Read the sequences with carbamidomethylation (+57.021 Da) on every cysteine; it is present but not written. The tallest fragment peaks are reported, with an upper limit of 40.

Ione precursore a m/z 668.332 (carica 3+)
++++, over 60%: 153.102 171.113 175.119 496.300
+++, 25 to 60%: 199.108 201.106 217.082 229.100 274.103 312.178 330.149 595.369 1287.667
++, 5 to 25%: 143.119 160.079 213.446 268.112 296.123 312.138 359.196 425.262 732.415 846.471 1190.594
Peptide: TPMTDGLPSEQNHVALHR (prob. 99%)
Intensity explained: 80%
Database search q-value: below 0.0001
Measured neutral mass: 2001.974 Da
Fragment assignments:
| m/z | ion |
|---|---|
| 175.119 | y1 |
| 312.178 | y2 |
| 425.262 | y3 |
| 496.300 | y4 |
| 595.369 | y5 |
| 846.471 | y7 |
| 1190.594 | y10 |
| 1287.667 | y11 |
| 199.108 | b2 |
| 330.149 | b3 |
| 312.138 | b3-H2O |
| 171.113 | a2 |
| 201.106 | internal-PM-CO |
| 217.082 | internal-TD |
| 229.100 | internal-PM |
| 274.103 | internal-TDG |

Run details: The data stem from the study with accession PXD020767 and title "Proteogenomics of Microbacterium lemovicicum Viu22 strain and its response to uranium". The biological material was derived from Microbacterium sp. LEw-1055. The sample: strain: Viu22. Digestion protease: trypsin. Data acquired on Q Exactive HF.